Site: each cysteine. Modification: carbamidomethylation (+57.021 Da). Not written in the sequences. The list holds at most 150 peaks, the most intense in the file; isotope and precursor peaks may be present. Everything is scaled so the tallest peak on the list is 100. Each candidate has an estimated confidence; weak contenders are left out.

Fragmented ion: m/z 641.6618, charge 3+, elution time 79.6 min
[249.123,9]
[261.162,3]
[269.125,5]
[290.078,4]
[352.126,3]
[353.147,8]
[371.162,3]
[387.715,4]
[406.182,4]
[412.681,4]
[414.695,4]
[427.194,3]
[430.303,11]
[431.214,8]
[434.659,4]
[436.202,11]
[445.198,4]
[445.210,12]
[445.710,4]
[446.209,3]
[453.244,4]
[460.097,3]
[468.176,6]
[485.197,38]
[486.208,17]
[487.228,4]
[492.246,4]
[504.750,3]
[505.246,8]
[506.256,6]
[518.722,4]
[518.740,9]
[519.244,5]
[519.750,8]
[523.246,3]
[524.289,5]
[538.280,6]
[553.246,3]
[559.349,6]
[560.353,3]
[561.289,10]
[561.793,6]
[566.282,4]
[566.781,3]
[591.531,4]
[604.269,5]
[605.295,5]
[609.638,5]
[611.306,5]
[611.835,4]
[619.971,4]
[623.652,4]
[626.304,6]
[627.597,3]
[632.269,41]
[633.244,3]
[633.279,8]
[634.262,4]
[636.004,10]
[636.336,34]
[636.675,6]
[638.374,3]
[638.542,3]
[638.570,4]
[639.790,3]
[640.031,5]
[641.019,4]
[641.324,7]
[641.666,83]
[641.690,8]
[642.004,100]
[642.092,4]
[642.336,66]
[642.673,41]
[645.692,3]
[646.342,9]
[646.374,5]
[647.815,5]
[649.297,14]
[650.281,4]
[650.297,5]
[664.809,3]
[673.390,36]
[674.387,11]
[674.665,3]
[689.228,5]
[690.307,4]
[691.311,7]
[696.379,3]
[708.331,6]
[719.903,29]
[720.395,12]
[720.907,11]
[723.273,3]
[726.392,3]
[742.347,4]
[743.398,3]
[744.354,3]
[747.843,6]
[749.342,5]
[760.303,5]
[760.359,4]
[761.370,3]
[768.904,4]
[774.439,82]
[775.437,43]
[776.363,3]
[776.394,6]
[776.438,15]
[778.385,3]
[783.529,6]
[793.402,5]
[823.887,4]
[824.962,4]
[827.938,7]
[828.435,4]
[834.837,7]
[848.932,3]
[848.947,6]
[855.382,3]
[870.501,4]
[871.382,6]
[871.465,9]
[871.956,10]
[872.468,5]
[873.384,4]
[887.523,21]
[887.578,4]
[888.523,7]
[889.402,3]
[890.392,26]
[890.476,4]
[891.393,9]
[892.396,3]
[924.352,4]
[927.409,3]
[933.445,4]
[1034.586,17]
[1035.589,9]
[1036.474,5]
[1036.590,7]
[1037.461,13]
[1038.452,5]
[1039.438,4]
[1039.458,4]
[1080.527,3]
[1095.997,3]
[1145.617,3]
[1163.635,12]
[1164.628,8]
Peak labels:
y4: 430.303
y5 +E: 559.349
y6 +N: 673.390
y7 +T: 774.439
y7(2+): 387.715
y8 +I: 887.523
y9 +F: 1034.586
b4: 371.162
b6 +DF: 633.244
b8 +KQ: 889.402
b8(2+): 445.210
b9 +F: 1036.474
b9(2+): 518.740
y8-17: 870.501
y10-17: 1145.617
b4-18: 353.147
b5-18: 468.176
b8-18: 871.382
b8-18(2+): 436.202
b10-18(2+): 566.282
b15-17(2+): 823.887
precursor-17(3+): 636.004
precursor(3+): 641.666
internal TDFK: 492.246
b8(2+) 13C: 445.710
b8(2+) 13C2: 446.209
b9(2+) 13C: 519.244
y5 13C: 560.353
b10-18(2+) 13C: 566.781
precursor(3+) 13C: 642.004
precursor(3+) 13C2: 642.336
precursor(3+) 13C3: 642.673
y6 13C: 674.387
y7 13C: 775.437
y7 13C2: 776.438
y8 13C: 888.523
y9 13C: 1035.589
y9 13C2: 1036.590
Hits: {"[-17.0265]-QASTDFKQFITNELGLK": "probable"}
Modifications: cyclisation to pyroglutamate on the N-terminus; Precursor error: -7.8 ppm; Backbone bonds with an ion: 8 of 16; Residues the ladder does not order: Q1-T4, D5-F6, K7-Q8, L14-K17

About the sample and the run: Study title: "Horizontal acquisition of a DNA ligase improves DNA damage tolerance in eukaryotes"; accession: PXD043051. The sample was prepared from Adineta vaga. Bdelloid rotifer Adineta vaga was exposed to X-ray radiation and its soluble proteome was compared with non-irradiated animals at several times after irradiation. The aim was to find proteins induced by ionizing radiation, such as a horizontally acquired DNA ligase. Sample conditions: material: whole animal soluble protein extract. The digesting enzyme was trypsin. Acquired on timsTOF Pro.